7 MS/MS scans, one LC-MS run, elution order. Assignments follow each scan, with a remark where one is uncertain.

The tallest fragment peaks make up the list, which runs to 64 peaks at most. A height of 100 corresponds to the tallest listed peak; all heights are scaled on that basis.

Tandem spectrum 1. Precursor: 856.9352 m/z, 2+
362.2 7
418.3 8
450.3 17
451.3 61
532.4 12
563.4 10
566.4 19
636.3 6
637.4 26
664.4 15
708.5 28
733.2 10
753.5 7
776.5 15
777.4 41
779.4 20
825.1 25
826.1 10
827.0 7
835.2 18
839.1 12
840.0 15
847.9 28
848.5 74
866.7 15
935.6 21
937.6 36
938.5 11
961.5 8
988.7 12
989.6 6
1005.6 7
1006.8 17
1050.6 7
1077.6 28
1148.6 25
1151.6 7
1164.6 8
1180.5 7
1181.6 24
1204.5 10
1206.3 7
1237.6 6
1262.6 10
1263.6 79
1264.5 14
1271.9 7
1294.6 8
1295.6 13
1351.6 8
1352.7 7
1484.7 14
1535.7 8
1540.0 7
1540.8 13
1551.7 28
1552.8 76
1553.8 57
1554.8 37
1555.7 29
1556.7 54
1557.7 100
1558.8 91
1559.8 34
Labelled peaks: 532.4 is y4, 1180.5 is y12, 1237.6 is y13, 1294.6 is y14, 1351.6 is y15, 362.2 is b1, 961.5 is b10, 1181.6 is b12, 418.3 is y3-NH3, 847.9 is precursor-H2O^2, 1352.7 is y15 M+1
Proposed sequence: (+304.21)-GGGGGGSGGIGYPYPR
Match confidence: 0.90

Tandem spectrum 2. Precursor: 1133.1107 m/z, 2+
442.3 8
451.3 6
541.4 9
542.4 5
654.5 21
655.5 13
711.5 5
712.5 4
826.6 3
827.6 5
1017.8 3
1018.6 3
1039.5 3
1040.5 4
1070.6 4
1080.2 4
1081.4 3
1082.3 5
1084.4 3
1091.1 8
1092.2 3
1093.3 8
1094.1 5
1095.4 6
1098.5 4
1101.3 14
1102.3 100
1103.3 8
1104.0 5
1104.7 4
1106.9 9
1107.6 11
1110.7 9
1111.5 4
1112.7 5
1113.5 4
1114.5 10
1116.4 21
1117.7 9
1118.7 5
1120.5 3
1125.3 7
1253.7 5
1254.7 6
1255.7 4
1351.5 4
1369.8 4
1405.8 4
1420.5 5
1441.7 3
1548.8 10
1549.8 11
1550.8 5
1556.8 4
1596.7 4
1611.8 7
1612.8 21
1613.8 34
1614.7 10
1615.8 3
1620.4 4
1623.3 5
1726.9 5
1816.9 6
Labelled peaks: 451.3 is y1, 711.5 is y3, 826.6 is y4, 1253.7 is y8, 1611.8 is y11, 442.3 is b1, 541.4 is b2, 654.5 is b3
Proposed sequence: (+304.21)-HVIPM(+15.99)NPNTDDLFK(+304.21)
Match confidence: 0.90

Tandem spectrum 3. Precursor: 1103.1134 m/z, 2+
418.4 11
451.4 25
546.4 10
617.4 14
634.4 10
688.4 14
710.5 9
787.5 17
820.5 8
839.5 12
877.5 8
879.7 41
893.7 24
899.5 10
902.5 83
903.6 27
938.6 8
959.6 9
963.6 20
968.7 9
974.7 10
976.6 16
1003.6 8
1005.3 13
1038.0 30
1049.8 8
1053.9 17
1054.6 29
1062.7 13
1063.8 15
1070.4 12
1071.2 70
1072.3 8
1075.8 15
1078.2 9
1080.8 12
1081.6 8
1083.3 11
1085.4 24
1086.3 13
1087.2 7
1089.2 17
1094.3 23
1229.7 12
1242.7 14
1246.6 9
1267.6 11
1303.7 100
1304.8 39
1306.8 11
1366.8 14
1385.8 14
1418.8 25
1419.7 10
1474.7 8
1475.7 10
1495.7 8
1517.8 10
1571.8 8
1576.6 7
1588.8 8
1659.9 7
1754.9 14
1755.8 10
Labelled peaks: 451.4 is y1, 963.6 is y7, 1062.7 is y8, 1306.8 is y10, 899.5 is b5, 1242.7 is b8, 1754.9 is b14, 968.7 is a6, 1094.3 is precursor-H2O^2, 1755.8 is b14 M+1
Proposed sequence: (+304.21)-VHLMNPM(+15.99)VPGLTGSK(+304.21)
Match confidence: 0.50

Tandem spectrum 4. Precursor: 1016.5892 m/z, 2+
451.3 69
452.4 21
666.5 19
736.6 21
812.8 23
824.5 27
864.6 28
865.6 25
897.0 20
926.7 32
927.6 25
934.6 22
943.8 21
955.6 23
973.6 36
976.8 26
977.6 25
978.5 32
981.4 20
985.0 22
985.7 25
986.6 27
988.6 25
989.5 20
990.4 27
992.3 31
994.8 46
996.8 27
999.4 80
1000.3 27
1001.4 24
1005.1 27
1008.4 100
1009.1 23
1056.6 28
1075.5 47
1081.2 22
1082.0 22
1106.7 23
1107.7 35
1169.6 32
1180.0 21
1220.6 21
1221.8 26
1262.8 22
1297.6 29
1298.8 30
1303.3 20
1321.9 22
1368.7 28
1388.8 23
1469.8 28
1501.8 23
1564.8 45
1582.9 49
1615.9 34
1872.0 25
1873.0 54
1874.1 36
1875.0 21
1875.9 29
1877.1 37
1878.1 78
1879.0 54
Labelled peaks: 451.3 is y1, 812.8 is y4, 926.7 is y5, 736.6 is b4, 864.6 is b5, 1106.7 is b7, 1220.6 is b8, 452.4 is y1 M+1
Proposed sequence: (+304.21)-LNGFQLENFTLK(+304.21)
Match confidence: 0.90

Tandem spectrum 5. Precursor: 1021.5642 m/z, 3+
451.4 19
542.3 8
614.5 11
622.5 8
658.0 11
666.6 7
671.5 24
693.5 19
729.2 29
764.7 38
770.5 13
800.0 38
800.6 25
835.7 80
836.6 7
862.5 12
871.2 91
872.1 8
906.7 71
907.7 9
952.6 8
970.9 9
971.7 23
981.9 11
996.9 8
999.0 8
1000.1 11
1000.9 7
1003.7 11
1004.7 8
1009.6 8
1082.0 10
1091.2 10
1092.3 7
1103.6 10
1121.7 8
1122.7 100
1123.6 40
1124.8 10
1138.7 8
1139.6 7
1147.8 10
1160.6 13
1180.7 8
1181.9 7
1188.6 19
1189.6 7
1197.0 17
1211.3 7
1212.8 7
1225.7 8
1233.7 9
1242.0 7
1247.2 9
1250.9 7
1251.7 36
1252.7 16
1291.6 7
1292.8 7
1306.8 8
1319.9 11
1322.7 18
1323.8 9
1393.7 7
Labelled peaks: 451.4 is y1, 666.6 is y4, 862.5 is y6, 1122.7 is y8, 1251.7 is y9, 1322.7 is y10, 1393.7 is y11, 981.9 is y19^2, 693.5 is b14^2, 729.2 is b15^2, 764.7 is b16^2, 800.0 is b17^2, 835.7 is b18^2, 871.2 is b19^2, 906.7 is b20^2, 970.9 is b21^2, 1225.7 is b12-H2O, 1233.7 is y9-H2O or b26-H2O^2, 1123.6 is y8 M+1, 1252.7 is y9 M+1, 1323.8 is y10 M+1
Proposed sequence: (+304.21)-EAAAAAAAAVAAAAAAAAAAEPYPVSGAK(+304.21)
Match confidence: 0.90

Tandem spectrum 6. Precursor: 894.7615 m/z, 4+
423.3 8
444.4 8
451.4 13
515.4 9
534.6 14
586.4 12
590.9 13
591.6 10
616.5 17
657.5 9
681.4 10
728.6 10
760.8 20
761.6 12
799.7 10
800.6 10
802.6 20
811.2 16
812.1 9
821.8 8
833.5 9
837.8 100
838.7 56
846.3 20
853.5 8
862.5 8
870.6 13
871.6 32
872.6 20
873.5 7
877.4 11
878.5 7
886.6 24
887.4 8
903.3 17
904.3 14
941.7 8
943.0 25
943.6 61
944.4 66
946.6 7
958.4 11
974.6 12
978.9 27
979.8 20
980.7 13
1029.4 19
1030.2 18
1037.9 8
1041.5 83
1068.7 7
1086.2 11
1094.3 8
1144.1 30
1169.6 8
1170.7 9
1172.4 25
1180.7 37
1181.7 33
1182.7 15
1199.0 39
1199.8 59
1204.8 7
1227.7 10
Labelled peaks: 444.4 is y4, 515.4 is y5, 586.4 is y6, 657.5 is y7, 728.6 is y8, 870.6 is y10, 941.7 is y11, 1169.6 is y13, 837.8 is y18^2, 886.6 is y19^2, 943.0 is y20^2, 978.9 is y21^2, 1029.4 is y22^2, 1199.0 is y25^2, 616.5 is b3, 871.6 is b6, 1180.7 is b9, 1094.3 is b19^2, 853.5 is b6-H2O or y10-NH3, 872.6 is b6 M+1, 1181.7 is b9 M+1
Proposed sequence: (+304.21)-TPLPSAPVLPELTAIPLTAYGPMAAAAAAAAVVR
Match confidence: 0.99

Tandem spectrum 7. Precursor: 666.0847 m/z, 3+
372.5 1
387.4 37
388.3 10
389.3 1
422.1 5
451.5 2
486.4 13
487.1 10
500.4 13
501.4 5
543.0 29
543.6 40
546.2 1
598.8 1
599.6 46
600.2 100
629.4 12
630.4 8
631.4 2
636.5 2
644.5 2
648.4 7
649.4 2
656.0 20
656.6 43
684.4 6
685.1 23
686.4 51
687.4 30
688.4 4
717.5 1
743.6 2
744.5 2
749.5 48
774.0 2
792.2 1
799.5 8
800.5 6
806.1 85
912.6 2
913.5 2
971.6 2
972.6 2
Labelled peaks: 387.4 is y3, 500.4 is y4, 629.4 is y5, 686.4 is y6, 799.5 is y7, 912.6 is y8, 971.6 is b6, 486.4 is b6^2, 543.0 is b7^2, 599.6 is b8^2, 656.0 is b9^2, 684.4 is b10^2, 388.3 is y3 M+1, 501.4 is y4 M+1, 687.4 is y6 M+1
Proposed sequence: (+304.21)-LLIVVELLLGEIPDR
Match confidence: 0.90

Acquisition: Sampled organism(s): Homo sapiens. HEK293T cells were subjected to Torin1 treatment or withdrawal of single amino acids, and newly synthesized proteins were labelled with azidohomoalanine, enriched on streptavidin and quantified by TMTpro 16plex. Conditions of this sample: strain: HEK293T; material: cultured cells; extract: AHA-labelled newly synthesized proteins, streptavidin enrichment. Digestion of the proteins employed trypsin. MS2 spectra: CID, acquired on Orbitrap Fusion Lumos. Fragment masses are of low resolution, good to about 0.5 m/z.